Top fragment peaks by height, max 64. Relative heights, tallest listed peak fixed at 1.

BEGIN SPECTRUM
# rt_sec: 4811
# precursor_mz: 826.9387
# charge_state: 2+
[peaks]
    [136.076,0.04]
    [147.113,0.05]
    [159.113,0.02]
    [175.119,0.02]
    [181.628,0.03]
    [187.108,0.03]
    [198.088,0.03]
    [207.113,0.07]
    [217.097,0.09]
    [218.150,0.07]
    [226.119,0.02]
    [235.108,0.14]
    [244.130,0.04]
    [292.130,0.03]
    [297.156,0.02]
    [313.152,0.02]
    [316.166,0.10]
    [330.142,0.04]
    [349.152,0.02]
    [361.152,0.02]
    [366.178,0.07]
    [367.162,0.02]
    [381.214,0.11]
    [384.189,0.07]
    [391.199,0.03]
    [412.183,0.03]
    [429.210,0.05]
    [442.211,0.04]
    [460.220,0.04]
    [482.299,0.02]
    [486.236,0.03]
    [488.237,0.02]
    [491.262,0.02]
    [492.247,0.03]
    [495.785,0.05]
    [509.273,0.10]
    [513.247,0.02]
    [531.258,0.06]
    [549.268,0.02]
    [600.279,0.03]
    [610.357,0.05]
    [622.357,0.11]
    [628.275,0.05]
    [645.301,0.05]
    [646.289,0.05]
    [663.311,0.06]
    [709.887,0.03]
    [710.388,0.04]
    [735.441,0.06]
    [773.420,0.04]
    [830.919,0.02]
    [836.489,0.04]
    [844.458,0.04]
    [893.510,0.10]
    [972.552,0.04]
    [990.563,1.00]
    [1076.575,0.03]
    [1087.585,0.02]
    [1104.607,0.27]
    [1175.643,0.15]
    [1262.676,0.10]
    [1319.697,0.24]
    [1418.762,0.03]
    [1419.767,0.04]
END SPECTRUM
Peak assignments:
  147.11 y1 +K
  218.15 y2 +A
  381.21 y3 +Y
  509.27 y4 +Q
  622.36 y5 +L
  735.44 y6 +L
  836.49 y7 +T
  893.51 y8 +G
  990.56 y9 +P
  495.79 y9^2+
  1104.61 y10 +N
  1175.64 y11 +A
  1262.68 y12 +S
  1319.70 y13 +G
  1418.76 y14 +V
  709.89 y14^2+
  235.11 b2 +FS
  391.20 b4 +VG
  549.27 b6 +SA
  663.31 b7 +N
  491.26 y4-H2O
  492.25 y4-NH3
  972.55 y9-H2O
  1087.59 y10-NH3
  217.10 b2-H2O
  316.17 b3-H2O
  460.22 b5-H2O
  531.26 b6-H2O
  645.30 b7-H2O
  646.29 b7-NH3
  207.11 a2
  159.11 int(SV-CO)
  187.11 int(SV)
  226.12 int(SVG-H2O)
  244.13 int(SVG)
  292.13 int(QY)
  330.14 int(GSAN)
  482.30 int(PGTLL)
  610.36 int(PGTLLQ)
  136.08 immonium Y
  710.39 y14^2+ M+1
  1419.77 y14 M+1
Potential peptides:
#1 FSVGSANPGTLLQYAK [99%]
Mods: none | Molecular formula: C75H117N19O23 | Calculated mass: 1651.8570 Da | Order taken from the database: F1-S2

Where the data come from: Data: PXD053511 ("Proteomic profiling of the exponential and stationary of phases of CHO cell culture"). In terms of species, the sample is from Cricetulus griseus. Sample conditions: strain: CHO-K1GS (non-antibody producing); material: cell pellet; medium: CD FortiCHO with 4 mM L-glutamine; treatment: cycloheximide before harvest; dose: 100 µg/ml for 5 min; time: 96 h (exponential phase). Digestion enzyme: trypsin. Precursors were fragmented using HCD; instrument: Orbitrap Eclipse.